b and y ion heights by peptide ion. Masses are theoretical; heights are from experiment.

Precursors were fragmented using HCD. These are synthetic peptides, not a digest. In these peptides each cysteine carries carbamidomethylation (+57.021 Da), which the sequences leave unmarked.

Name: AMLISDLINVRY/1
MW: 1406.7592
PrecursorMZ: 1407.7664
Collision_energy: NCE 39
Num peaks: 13
182.081 3 y1
203.085 83 b2
316.169 100 b3
338.182 15 y2
437.251 10 y3
516.285 6 b5
551.294 7 y4
631.312 31 b6
664.378 6 y5
744.396 10 b7
777.462 67 y6
892.489 7 y7
1226.693 7 b11

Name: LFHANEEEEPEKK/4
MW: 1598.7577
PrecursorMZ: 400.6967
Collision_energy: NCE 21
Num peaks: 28
138.108 2 y2++
147.113 2 y1
251.155 16 y4++
275.208 7 y2
292.153 2 b5++
315.676 2 y5++
356.674 2 b6++
380.198 5 y6++
398.219 4 b3
404.250 2 y3
421.196 4 b7++
444.719 5 y7++
447.209 10 y11+++
469.256 2 b4
485.225 2 b12+++
485.717 4 b8++
496.232 100 y12+++
501.303 22 y4
509.240 3 y8++
566.262 4 y9++
583.299 2 b5
601.780 9 y10++
630.346 3 y5
670.310 2 y11++
712.341 2 b6
759.388 3 y6
841.384 3 b7
970.427 1 b8

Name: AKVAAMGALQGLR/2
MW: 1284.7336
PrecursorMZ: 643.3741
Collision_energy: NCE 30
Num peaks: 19
175.119 7 y1
200.139 49 b2
288.203 2 y2
299.208 30 b3
345.224 7 y3
370.245 17 b4
441.282 11 b5
473.283 5 y4
572.323 12 b6
586.367 8 y5
607.856 11 y12++
629.344 3 b7
657.404 10 y6
700.381 3 b8
714.426 60 y7
845.466 56 y8
916.503 60 y9
987.540 100 y10
1086.609 77 y11

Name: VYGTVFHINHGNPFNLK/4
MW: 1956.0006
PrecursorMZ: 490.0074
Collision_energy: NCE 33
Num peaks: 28
147.113 46 y1
260.197 33 y2
263.139 25 b2
309.684 25 y5++
374.240 29 y3
385.209 4 y10+++
430.895 17 y11+++
463.746 25 y8++
479.918 21 y12+++
512.940 17 y13+++
520.767 17 y9++
546.623 12 y14+++
565.630 46 y15+++
577.309 29 y10++
618.361 92 y5
619.985 12 y16+++
645.839 83 y11++
670.331 4 b12++
718.857 17 b13++
719.373 100 y12++
732.404 21 y6
768.907 33 y13++
789.425 46 y7
819.431 17 y14++
847.942 38 y15++
926.484 12 y8
1040.527 25 y9
1153.611 12 y10

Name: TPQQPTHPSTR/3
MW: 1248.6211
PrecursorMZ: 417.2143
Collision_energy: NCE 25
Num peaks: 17
175.119 3 y1
199.108 22 b2
230.629 54 y4++
299.159 11 y5++
327.166 3 b3
363.199 8 y3
395.696 19 b7++
398.209 59 y7++
455.225 11 b4
460.251 100 y4
462.238 11 y8++
526.268 24 y9++
574.794 38 y10++
597.310 8 y5
653.325 8 b6
790.384 3 b7
795.411 24 y7

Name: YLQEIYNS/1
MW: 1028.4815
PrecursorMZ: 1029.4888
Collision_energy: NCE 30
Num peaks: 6
220.093 7 y2
277.155 43 b2
383.156 6 y3
405.213 58 b3
534.256 100 b4
647.340 14 b5

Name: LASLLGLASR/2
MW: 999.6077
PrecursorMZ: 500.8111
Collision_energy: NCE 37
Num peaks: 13
175.119 11 y1
185.128 34 b2
262.151 5 y2
272.160 26 b3
333.188 11 y3
385.245 4 b4
446.272 10 y4
503.294 100 y5
616.378 74 y6
729.462 17 y7
739.471 2 b8
816.494 67 y8
887.531 23 y9

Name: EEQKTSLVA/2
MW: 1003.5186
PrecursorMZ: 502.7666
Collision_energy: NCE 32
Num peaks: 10
189.123 87 y2
259.092 19 b2
387.151 13 b3
515.246 7 b4
616.294 9 b5
618.382 17 y6
703.326 37 b6
746.441 15 y7
816.410 100 b7
915.478 6 b8

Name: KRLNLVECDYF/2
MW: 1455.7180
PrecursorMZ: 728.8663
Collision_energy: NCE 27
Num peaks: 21
166.086 14 y1
285.203 3 b2
329.150 24 y2
362.745 2 b6++
398.287 2 b3
427.266 5 b7++
444.177 2 y3
507.282 6 b8++
512.330 5 b4
564.795 100 b9++
604.207 6 y4
625.414 13 b5
646.327 37 b10++
724.483 42 b6
733.250 4 y5
832.318 1 y6
853.525 32 b7
1013.556 5 b8
1128.583 56 b9
1291.646 10 b10
1328.630 3 y10

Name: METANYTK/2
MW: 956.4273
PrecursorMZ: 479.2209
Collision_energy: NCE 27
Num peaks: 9
147.113 7 y1
248.160 6 y2
261.090 38 b2
362.138 4 b3
411.224 6 y3
525.267 8 y4
596.304 17 y5
697.352 100 y6
826.394 47 y7

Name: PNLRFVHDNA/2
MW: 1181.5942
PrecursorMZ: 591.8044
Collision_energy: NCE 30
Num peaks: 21
204.098 9 y2
212.103 15 b2
319.125 10 y3
325.187 2 b3
364.216 3 b6++
432.746 42 b7++
456.184 31 y4
481.288 6 b4
486.257 3 y8++
490.259 100 b8++
543.278 7 y9++
547.281 68 b9++
555.252 3 y5
628.357 8 b5
702.321 3 y6
727.425 50 b6
858.422 4 y7
864.484 30 b7
971.506 6 y8
979.511 12 b8
1085.549 7 y9

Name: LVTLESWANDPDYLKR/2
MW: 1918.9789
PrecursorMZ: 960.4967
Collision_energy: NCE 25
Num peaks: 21
175.119 11 y1
213.160 11 b2
303.214 6 y2
314.207 17 b3
556.334 11 b5
579.361 17 y4
643.366 11 b6
682.833 6 y11++
747.355 11 y12++
791.441 100 y6
803.897 11 y13++
829.445 6 b7
854.420 39 y14++
900.483 6 b8
906.468 11 y7
1020.511 28 y8
1091.548 39 y9
1129.552 28 b10
1277.627 17 y10
1364.659 28 y11
1493.702 11 y12

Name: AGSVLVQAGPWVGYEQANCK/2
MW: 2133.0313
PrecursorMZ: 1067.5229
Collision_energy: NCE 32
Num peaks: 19
147.113 4 y1
216.098 12 b3
307.143 20 y2
315.166 30 b4
421.186 26 y3
428.250 48 b5
492.223 23 y4
527.319 15 b6
620.282 22 y5
726.414 10 b8
749.325 26 y6
783.436 5 b9
912.388 17 y7
969.409 100 y8
1351.610 46 y11
1408.631 76 y12
1479.669 44 y13
1607.727 10 y14
1706.796 11 y15

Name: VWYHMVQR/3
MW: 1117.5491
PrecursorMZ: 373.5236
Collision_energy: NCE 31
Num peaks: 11
175.119 27 y1
286.155 13 b2
303.178 12 y2
335.676 85 y5++
402.246 43 y3
408.697 3 b6++
417.208 13 y6++
510.248 3 y7++
533.286 100 y4
670.345 60 y5
833.409 17 y6